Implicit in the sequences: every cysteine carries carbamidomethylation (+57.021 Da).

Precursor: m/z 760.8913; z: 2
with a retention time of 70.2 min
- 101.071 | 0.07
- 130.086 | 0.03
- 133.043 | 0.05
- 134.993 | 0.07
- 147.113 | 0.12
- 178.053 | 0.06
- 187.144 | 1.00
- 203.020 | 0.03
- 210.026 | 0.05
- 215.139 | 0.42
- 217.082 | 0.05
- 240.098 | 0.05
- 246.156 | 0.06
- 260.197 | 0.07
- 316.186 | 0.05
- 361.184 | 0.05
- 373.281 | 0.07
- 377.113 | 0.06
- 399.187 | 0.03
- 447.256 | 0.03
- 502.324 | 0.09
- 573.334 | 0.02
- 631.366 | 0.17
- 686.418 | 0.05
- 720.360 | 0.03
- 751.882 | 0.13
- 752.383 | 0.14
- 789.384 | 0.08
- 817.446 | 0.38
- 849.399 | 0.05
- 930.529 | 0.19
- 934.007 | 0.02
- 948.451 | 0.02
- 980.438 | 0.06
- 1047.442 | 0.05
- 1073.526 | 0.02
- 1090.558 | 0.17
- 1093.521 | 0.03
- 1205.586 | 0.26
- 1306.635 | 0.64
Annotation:
y1 +K 147.11
y2 +L 260.20
y3 +L 373.28
y4 +E 502.32
y5 +E 631.37
y6 +W 817.45
y7 +L 930.53
y8 +C 1090.56
y9 +D 1205.59
y10 +T 1306.64
b2 +TL 215.14
b3 +T 316.19
y1-NH3 130.09
y8-NH3 1073.53
a2 187.14
precursor-H2O++ 751.88
TD internal 217.08
TDC internal 377.11
immonium C(cam) 133.04
precursor-H2O++ iso1 752.38
Plausible peptides: {"TLTDCLWEELLK": 0.99}
Modifications: only the fixed ones
Elemental formula: C68H109N15O22S
Calculated monoisotopic mass: 1519.7592 Da
Matched intensity: 82%
Backbone bonds with an ion: 10 of 11
Protein match: 3'-5' RNA nuclease TATDN2 (TATDN2, Q93075)
Protein's organism: Homo sapiens
Neutral mass: 1519.768 Da
Residues the ladder does not order: T1-L2

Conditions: Source species: Homo sapiens. Conditions of this sample: strain: U2OS; material: cells; method: Q Exactive HF; fraction: F4. Enzyme used for proteolysis: trypsin. The data were collected using HCD fragmentation.